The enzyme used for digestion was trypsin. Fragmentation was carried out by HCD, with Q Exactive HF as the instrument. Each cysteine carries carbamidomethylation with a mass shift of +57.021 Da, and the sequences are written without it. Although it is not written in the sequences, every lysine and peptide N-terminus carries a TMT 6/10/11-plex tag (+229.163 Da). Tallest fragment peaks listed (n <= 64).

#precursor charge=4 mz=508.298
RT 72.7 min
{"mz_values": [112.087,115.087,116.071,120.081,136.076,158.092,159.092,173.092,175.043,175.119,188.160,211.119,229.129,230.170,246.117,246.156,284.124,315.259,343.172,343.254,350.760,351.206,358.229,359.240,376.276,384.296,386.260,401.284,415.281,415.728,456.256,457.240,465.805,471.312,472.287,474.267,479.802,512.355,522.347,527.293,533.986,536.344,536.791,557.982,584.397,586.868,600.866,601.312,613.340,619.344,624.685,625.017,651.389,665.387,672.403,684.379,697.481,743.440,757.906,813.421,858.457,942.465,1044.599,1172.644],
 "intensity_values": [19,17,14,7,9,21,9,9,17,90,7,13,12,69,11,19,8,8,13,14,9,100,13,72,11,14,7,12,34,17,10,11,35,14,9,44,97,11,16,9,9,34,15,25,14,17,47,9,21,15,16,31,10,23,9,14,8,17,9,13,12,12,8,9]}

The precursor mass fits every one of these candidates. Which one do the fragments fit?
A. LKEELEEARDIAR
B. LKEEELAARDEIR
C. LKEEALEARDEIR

It is A, LKEELEEARDIAR. Matches among the b and y ions: 16 for A, 10 for B and 8 for C.

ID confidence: 99%
Fragment ions: R-NH3 immonium (112.087), y1-NH3 (158.092), y1 (175.119), y2-NH3 (229.129), intact tag (230.170), y2 (246.156), a1 (315.259), internal-ARD (343.172), b1 (343.254), b2^2+ (350.760), y6^2+ (351.206), y3 (359.240), b3^2+ (415.281), y7^2+ (415.728), y4-H2O (456.256), y4-NH3 (457.240), y4 (474.267), b4^2+ (479.802), b5^2+ (536.344), y9^2+ (536.791), b10^3+ (557.982), b6^2+ (600.866), y10^2+ (601.312), y5-NH3 (613.340), b7^2+ (665.387), y6-NH3 (684.379), y7-NH3 (813.421), y8-NH3 (942.465)